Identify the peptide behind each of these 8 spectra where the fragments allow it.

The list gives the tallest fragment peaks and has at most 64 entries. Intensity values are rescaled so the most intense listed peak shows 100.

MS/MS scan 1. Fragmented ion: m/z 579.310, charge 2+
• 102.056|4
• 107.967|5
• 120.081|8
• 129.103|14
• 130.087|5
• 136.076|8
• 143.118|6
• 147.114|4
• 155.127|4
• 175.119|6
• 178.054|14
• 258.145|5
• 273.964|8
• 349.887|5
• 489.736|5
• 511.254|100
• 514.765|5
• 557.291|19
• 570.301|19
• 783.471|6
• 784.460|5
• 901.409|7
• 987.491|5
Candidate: none found

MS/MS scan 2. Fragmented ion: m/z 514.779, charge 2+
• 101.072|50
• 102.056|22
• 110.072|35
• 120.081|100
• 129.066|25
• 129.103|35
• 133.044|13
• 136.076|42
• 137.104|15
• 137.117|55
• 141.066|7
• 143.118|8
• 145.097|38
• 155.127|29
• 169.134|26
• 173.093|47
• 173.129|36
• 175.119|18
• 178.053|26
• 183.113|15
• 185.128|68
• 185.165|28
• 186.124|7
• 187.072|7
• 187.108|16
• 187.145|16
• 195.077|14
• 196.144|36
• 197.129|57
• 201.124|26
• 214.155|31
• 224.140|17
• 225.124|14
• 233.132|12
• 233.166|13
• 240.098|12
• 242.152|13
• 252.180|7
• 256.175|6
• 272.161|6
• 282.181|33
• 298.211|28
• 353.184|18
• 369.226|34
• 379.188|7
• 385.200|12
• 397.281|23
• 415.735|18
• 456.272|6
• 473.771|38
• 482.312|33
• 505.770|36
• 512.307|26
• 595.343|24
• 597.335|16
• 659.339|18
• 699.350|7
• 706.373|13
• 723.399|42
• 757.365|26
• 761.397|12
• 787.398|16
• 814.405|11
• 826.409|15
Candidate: QLQM[+15.9949]DVIR[+10.0083] (prob. 99%)
Intensity explained: 29% | Cleavages seen: 6 of 7 | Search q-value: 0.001
Ion assignments:
| m/z | ion |
|---|---|
| 185.128 | y(1)+ |
| 101.072 | a(1)+ |
| 723.399 | y(6)-CH4SO+ |
| 505.770 | prec-H2O++ |
| 214.155 | a(2)+ |
| 298.211 | y(2)+ |
| 512.307 | y(4)+ |
| 595.343 | y(5)-CH4SO+ |
| 397.281 | y(3)+ |
| 659.339 | y(5)+ |
| 353.184 | b(3)-NH3+ |
| 224.140 | b(2)-H2O+ |
| 787.398 | y(6)+ |
| 826.409 | b(7)-H2O+ |
| 225.124 | b(2)-NH3+ |
| 242.152 | b(2)+ |
| 385.200 | y(6)-H2O++ |

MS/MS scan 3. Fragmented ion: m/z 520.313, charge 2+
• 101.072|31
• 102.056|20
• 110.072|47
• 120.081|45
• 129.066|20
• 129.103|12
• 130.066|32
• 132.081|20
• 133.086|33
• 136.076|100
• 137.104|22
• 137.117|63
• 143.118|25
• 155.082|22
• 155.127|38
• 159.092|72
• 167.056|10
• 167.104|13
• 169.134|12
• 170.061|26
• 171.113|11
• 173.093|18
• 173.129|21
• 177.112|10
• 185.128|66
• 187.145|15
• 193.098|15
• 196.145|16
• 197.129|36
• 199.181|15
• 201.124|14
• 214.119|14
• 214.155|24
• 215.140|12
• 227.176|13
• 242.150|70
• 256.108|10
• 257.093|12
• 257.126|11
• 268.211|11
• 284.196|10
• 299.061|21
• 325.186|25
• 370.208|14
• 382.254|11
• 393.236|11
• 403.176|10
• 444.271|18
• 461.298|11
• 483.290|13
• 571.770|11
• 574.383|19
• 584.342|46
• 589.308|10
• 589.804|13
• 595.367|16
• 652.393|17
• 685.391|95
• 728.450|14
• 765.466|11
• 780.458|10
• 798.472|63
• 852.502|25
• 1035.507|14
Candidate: AGILTTLNAR[+10.0083] (prob. 99%)
Intensity explained: 29% | Cleavages seen: 7 of 9 | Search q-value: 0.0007
Ion assignments:
| m/z | ion |
|---|---|
| 685.391 | y(6)+ |
| 242.150 | b(3)+ |
| 185.128 | y(1)+ |
| 798.472 | y(7)+ |
| 584.342 | y(5)+ |
| 101.072 | a(2)+ |
| 214.155 | a(3)+ |
| 129.066 | b(2)+ |
| 370.208 | y(3)+ |
| 483.290 | y(4)+ |
| 780.458 | y(7)-H2O+ |
| 284.196 | int. GIL |

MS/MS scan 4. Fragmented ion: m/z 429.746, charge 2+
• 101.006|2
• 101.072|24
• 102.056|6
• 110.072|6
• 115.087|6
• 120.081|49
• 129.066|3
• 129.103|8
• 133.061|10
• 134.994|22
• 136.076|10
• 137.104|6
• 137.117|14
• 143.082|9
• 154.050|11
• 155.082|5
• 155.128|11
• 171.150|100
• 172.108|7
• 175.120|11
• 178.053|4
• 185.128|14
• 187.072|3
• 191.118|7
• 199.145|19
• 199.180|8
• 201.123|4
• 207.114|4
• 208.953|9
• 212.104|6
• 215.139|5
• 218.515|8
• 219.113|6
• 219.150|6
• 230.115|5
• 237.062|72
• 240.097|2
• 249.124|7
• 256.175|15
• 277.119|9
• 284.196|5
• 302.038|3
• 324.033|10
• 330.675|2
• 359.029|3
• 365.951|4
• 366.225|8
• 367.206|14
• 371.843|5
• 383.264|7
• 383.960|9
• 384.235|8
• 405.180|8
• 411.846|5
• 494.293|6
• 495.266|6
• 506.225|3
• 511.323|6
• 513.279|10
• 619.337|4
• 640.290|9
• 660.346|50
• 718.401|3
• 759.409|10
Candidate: VVFEQTK[+8.0142] (prob. 99%)
Intensity explained: 53% | Cleavages seen: 6 of 6 | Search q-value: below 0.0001
Ion assignments:
| m/z | ion |
|---|---|
| 171.150 | a(2)+ |
| 660.346 | y(5)+ |
| 120.081 | immonium F |
| 101.072 | immonium Q |
| 199.145 | b(2)+ |
| 256.175 | y(2)+ |
| 367.206 | y(3)-NH3+ |
| 137.117 | y(1)-H2O+ |
| 155.128 | y(1)+ |
| 513.279 | y(4)+ |
| 759.409 | y(6)+ |
| 277.119 | int. FE |
| 384.235 | y(3)+ |
| 405.180 | int. FEQ |
| 366.225 | y(3)-H2O+ |
| 249.124 | int. FE-CO |
| 212.104 | int. QT-H2O |
| 495.266 | y(4)-H2O+ |
| 102.056 | immonium E |
| 230.115 | int. QT |
| 506.225 | int. FEQT |
| 330.675 | y(5)++ |

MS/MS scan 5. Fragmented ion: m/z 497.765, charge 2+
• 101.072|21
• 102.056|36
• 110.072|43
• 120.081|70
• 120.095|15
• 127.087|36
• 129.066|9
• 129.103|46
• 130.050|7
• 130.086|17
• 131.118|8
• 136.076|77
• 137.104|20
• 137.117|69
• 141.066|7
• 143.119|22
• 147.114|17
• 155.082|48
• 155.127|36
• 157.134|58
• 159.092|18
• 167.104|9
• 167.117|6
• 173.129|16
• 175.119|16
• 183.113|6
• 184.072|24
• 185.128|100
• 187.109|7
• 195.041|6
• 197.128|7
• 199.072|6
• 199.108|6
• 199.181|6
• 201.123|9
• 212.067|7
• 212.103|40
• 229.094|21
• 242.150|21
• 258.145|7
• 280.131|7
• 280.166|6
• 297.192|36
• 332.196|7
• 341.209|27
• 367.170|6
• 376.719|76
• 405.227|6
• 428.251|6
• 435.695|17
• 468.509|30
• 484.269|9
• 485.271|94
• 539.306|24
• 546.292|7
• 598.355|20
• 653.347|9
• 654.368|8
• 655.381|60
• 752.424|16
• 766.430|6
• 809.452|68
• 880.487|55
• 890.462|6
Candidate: NNLNPTWK[+8.0142] (prob. 90%)
Intensity explained: 17% | Cleavages seen: 6 of 7 | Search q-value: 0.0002
Ion assignments:
| m/z | ion |
|---|---|
| 137.117 | y(1)-H2O+ |
| 880.487 | y(7)+ |
| 155.127 | y(1)+ |
| 341.209 | y(2)+ |
| 539.306 | y(4)+ |
| 229.094 | b(2)+ |
| 159.092 | immonium W |
| 653.347 | y(5)+ |
| 212.067 | b(2)-NH3+ |
| 766.430 | y(6)+ |

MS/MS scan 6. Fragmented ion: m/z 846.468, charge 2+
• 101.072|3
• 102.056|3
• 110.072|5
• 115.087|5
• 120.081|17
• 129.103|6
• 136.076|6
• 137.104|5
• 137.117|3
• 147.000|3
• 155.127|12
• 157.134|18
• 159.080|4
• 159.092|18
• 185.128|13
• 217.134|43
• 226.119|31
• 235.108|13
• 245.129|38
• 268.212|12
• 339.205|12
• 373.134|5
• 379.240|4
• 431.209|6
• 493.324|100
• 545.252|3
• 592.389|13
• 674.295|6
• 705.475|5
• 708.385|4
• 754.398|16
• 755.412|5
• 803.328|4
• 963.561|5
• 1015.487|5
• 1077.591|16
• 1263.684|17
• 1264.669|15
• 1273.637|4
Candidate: ALPFWNEEIVPQIK[+8.0142] (prob. 99%)
Intensity explained: 83% | Cleavages seen: 9 of 13 | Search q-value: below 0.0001
Ion assignments:
| m/z | ion |
|---|---|
| 493.324 | y(4)+ |
| 217.134 | int. PF-CO |
| 245.129 | int. PF |
| 226.119 | int. PQ |
| 159.092 | immonium W |
| 157.134 | a(2)+ |
| 120.081 | immonium F |
| 1263.684 | y(10)+ |
| 1077.591 | y(9)+ |
| 754.398 | y(12)++ |
| 592.389 | y(5)+ |
| 185.128 | b(2)+ |
| 155.127 | y(1)+ |
| 268.212 | y(2)+ |
| 339.205 | int. PQI |
| 431.209 | int. PFW |
| 674.295 | int. PFWNE |
| 963.561 | y(8)+ |
| 373.134 | int. NEE |
| 705.475 | y(6)+ |
| 379.240 | y(3)-NH3+ |
| 101.072 | immonium Q |
| 137.117 | y(1)-H2O+ |
| 545.252 | int. PFWN |
| 102.056 | immonium E |

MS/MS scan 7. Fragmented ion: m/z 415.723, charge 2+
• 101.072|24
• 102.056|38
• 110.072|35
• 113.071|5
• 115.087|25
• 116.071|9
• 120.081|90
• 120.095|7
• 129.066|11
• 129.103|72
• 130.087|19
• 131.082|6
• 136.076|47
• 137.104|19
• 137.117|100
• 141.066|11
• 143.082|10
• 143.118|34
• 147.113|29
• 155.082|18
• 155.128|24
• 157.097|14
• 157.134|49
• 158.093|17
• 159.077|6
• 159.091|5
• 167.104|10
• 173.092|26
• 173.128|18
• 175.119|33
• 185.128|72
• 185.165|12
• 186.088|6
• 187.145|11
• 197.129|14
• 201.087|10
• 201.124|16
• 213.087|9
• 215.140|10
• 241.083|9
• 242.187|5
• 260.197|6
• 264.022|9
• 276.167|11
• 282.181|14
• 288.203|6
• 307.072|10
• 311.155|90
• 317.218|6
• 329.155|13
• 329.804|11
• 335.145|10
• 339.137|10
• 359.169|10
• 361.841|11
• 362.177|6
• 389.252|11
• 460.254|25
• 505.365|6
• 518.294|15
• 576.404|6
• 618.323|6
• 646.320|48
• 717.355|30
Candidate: LAADFQR[+10.0083] (prob. 75%)
Ion assignments:
| m/z | ion |
|---|---|
| 120.081 | immonium F |
| 185.128 | b(2)+ |
| 157.134 | a(2)+ |
| 646.320 | b(6)+ |
| 717.355 | y(6)+ |
| 460.254 | y(3)+ |
| 101.072 | immonium Q |
| 618.323 | a(6)+ |

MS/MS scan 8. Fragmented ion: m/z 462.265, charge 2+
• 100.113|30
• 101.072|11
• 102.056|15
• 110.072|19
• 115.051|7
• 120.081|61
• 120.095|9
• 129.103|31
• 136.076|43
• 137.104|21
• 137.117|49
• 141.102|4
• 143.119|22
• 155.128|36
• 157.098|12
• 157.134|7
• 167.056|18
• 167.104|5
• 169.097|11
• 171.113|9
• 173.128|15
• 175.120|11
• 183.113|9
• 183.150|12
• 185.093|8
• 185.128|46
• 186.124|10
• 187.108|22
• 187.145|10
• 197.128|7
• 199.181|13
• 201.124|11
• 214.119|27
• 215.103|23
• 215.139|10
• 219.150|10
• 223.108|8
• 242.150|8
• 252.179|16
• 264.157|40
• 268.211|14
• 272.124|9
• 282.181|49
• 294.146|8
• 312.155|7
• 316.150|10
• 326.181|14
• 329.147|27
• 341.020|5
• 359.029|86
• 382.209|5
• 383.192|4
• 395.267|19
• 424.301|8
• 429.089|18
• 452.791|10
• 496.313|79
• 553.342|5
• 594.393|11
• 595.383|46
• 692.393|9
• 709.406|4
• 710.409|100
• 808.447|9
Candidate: GGVDVTLPR[+10.0083] (prob. 99%)
Intensity explained: 34% | Cleavages seen: 7 of 8 | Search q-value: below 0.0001
Ion assignments:
| m/z | ion |
|---|---|
| 710.409 | y(6)+ |
| 496.313 | y(4)+ |
| 282.181 | y(2)+ |
| 185.128 | y(1)+ |
| 595.383 | y(5)+ |
| 214.119 | b(3)+ |
| 329.147 | b(4)+ |
| 395.267 | y(3)+ |
| 186.124 | a(3)+ |
| 316.150 | int. DVT |
| 272.124 | int. GVD |
| 692.393 | y(6)-H2O+ |
| 115.051 | b(2)+ |

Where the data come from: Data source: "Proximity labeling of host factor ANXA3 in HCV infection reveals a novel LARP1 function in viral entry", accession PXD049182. Sample details: organism: Homo sapiens; hepatitis C virus; strain: Huh7.5; material: cell lysate streptavidin pull-down; extract: biotinylated proteins, streptavidin enrichment, in-gel trypsin digest. Proteins were proteolysed with trypsin. Run on Q Exactive, fragmented with HCD.